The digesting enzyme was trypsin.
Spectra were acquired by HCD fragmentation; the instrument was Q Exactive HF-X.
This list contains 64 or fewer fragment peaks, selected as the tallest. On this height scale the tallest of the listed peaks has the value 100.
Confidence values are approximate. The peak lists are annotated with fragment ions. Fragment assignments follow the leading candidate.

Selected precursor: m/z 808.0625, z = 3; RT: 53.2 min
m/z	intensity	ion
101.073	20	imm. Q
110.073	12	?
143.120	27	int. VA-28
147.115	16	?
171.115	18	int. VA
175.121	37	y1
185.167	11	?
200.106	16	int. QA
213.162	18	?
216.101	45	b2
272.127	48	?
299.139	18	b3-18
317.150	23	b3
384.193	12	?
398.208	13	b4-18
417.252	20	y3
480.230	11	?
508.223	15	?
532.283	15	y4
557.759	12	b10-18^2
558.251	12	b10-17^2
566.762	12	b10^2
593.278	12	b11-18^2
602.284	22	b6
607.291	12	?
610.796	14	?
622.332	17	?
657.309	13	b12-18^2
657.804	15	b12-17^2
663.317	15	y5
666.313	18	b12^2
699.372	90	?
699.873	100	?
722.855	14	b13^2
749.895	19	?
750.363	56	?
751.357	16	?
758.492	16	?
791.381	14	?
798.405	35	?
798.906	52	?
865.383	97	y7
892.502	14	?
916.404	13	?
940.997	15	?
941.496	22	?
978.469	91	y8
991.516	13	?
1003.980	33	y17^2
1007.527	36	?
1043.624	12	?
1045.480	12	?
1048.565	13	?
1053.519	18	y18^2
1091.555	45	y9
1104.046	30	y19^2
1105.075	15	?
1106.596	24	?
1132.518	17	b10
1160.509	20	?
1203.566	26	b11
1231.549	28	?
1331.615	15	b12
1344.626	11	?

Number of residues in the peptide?
Peptide length = 21 residues.

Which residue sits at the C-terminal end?
Arginine [R].

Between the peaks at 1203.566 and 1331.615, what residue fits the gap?
The two peaks differ by 128.049; this matches glutamine (Q), residue mass 128.059.

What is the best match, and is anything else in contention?
TNTVADRDMQAQLLDSMDLER 0.99

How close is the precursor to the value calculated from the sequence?
Using the theoretical m/z of 808.0494, one obtains an error of +16.2 ppm.

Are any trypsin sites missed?
Cleavage did not occur after R7; the total is 1.

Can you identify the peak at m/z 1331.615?
That's b12 at m/z 1331.615, in other words the first 12 residues (TNTVADRDMQAQ), charge 1+.

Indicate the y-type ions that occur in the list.
y1, y3, y4, y5, y7, y8, y9, y17, y18 and y19.